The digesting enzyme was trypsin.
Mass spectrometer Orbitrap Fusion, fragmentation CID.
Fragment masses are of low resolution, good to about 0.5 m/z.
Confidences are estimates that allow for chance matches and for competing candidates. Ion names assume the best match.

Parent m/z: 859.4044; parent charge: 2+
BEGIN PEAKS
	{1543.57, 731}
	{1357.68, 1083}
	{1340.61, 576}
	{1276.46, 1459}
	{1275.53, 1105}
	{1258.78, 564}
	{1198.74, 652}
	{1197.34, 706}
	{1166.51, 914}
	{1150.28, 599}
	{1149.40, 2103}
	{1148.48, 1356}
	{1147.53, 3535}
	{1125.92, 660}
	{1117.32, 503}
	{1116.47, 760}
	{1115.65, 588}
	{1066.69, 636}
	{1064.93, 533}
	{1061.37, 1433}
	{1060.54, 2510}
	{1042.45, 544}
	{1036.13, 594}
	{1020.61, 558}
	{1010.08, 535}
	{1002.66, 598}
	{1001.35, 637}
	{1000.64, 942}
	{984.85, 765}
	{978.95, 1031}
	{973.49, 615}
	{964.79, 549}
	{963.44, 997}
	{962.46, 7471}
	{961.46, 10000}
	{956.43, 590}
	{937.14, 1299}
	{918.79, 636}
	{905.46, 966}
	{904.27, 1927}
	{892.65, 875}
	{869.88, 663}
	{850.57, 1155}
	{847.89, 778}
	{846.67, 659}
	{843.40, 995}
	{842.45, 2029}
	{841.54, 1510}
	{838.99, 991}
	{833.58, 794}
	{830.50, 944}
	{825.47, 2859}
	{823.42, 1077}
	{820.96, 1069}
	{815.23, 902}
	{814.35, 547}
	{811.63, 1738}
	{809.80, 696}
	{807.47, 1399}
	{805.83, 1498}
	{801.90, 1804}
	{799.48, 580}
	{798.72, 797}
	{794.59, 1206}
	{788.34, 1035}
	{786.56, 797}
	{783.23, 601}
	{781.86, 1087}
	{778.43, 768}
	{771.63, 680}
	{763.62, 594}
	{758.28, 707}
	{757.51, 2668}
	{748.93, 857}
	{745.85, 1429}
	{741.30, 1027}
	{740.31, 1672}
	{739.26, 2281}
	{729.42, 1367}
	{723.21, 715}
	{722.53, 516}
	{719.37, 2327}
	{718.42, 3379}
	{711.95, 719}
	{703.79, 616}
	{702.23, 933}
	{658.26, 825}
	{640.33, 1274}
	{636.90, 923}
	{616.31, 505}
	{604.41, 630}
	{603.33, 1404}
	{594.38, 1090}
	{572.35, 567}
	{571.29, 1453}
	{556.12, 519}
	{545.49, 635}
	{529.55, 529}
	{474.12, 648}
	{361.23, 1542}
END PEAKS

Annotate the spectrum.
361.23 is y3 +GER; 603.33 is y5 +EL; 718.42 is y6 +D; 961.46 is y8 +GW; 1060.54 is y9 +V; 1147.53 is y10 +S; 1275.53 is y11 +Q; 571.29 is b6; 658.26 is b7 +S; 757.51 is b8 +V; 814.35 is b9 +G; 1115.65 is b11 +WD; 1357.68 is b13 +EL; 1543.57 is b15 +GE; 1042.45 is y9-H2O; 640.33 is b7-H2O; 1340.61 is b13-NH3; 729.42 is a8; 850.57 is prec-H2O++; 572.35 is b6 M+1; 604.41 is y5 M+1; 962.46 is y8 M+1; 1061.37 is y9 M+1; 1148.48 is y10 M+1

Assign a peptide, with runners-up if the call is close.
AGGEQQSVGWDELGER
Confidence: 99%
Other contenders: nothing close

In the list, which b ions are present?
b6, b7, b8, b9, b11, b13 and b15.